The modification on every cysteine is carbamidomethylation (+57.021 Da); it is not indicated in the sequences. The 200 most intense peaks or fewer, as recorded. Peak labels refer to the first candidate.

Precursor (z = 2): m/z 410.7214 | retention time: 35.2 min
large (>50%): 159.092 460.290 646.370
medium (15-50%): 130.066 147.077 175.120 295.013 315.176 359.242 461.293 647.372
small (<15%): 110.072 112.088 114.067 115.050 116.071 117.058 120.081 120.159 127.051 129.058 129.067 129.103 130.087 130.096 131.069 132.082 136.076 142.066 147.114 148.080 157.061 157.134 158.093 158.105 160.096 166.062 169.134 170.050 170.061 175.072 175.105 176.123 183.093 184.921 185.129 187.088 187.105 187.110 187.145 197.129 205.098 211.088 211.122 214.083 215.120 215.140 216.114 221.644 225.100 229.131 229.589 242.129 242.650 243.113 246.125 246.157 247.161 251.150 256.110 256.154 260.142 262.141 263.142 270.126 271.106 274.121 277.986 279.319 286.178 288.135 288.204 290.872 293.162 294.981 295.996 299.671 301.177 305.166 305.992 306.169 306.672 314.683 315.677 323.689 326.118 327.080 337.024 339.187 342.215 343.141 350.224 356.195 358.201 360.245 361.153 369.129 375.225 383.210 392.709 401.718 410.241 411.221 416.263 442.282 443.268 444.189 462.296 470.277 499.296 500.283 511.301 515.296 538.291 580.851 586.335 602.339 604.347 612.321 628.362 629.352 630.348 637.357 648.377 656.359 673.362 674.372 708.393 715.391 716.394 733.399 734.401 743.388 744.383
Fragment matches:
175.120  y1
246.157  y2
359.242  y3
460.290  y4
646.370  y5
323.689  y5²⁺
733.399  y6
175.072  b2
361.153  b3
158.093  y1-NH3
229.131  y2-NH3
342.215  y3-NH3
442.282  y4-H2O
443.268  y4-NH3
221.644  y4-H2O²⁺
628.362  y5-H2O
314.683  y5-H2O²⁺
315.176  y5-NH3²⁺
715.391  y6-H2O
358.201  y6-H2O²⁺
157.061  b2-H2O
343.141  b3-H2O
444.189  b4-H2O
147.077  a2
401.718  prec-H2O²⁺
157.134  internal LA-CO
185.129  internal LA
187.145  internal TL-CO
197.129  internal TL-H2O
215.140  internal TL
246.125  internal SW-CO
256.110  internal SW-H2O
260.142  internal WT-CO
270.126  internal WT-H2O
274.121  internal SW
286.178  internal TLA
288.135  internal WT
112.088  imm(R-NH3)
159.092  imm(W)
148.080  a2 13C
160.096  imm(W) 13C
176.123  y1 13C
247.161  y2 13C
315.677  y5-NH3²⁺ 13C
360.245  y3 13C
461.293  y4 13C
462.296  y4 13C2
647.372  y5 13C
648.377  y5 13C2
716.394  y6-H2O 13C
734.401  y6 13C
Assignment: SSWTLAR (almost certain)
Mods: none; Calculated monoisotopic mass: 819.4239 Da; Precursor error: +5.3 ppm; Matched intensity: 71%; Source protein: Leucine-rich repeats and immunoglobulin-like domains protein 1 (LRIG1, Q96JA1); Position in protein: 1021-1027; Taxon: Homo sapiens; Observed mass: 819.428 Da

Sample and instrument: Sample origin: Homo sapiens. Fragmentation was carried out by HCD.